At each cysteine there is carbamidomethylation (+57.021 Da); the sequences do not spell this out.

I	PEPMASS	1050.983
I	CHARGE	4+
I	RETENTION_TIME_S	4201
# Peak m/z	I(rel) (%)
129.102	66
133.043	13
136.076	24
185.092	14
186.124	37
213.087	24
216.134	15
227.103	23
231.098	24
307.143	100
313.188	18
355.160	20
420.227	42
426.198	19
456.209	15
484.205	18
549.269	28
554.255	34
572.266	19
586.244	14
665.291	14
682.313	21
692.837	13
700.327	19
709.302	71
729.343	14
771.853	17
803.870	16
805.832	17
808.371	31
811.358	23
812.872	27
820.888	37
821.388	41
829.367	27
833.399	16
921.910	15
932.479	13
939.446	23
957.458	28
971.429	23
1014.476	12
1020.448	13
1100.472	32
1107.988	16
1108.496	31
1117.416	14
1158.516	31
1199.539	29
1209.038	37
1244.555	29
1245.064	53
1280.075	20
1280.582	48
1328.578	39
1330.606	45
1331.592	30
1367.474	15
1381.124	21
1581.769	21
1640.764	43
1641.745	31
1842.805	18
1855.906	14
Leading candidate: EEGKQQEKPEGAETTAATTN[Deamidated]GSLSDPSKEVEYVCELCK (confident, 99%)
Modifications: deamidation on N20; Protein match: LIM and cysteine-rich domains protein 1 (LMCD1, Q9NZU5); Residues: 210-247; Species: Homo sapiens; Observed mass: 4199.903 Da
Ions assigned: y1-H2O 129.102, imm(C(cam)) 133.043, imm(Y) 136.076, internal PS 185.092, internal GK 186.124, internal DP 213.087, internal SK 216.134, internal PE 227.103, a2 231.098, y2 307.143, internal PSK 313.188, y5++ 355.160, y3 420.227, b4-H2O 426.198, internal PEGAE 484.205, y4 549.269, b5-H2O 554.255, b5 572.266, b6-H2O 682.313, b6 700.327, y5 709.302, y6 808.371, b7-H2O 811.358, b15-H2O++ 812.872, y13++ 820.888, y13++ isotope 821.388, b7 829.367, y15++ 921.910, b8-H2O 939.446, b8 957.458, y7 971.429, y8 1100.472, y19++ 1107.988, y19++ isotope 1108.496, y20++ 1158.516, y9 1199.539, y21++ 1209.038, y22++ 1244.555, y22++ isotope 1245.064, y23++ 1280.075, y23++ isotope 1280.582, y10 1328.578, y24++ 1330.606, y25++ 1381.124, y13 1640.764, y15 1842.805

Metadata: The sample material stems from Homo sapiens. Sample details: clinical group: histologically normal; time: adult; material: gallbladder; extract: basic reversed-phase peptide fractionation; method: basic reversed-phase fractionation, LTQ Orbitrap Elite; fraction: 21. Proteolysis was carried out with trypsin. The technique used to fragment the peptides was HCD.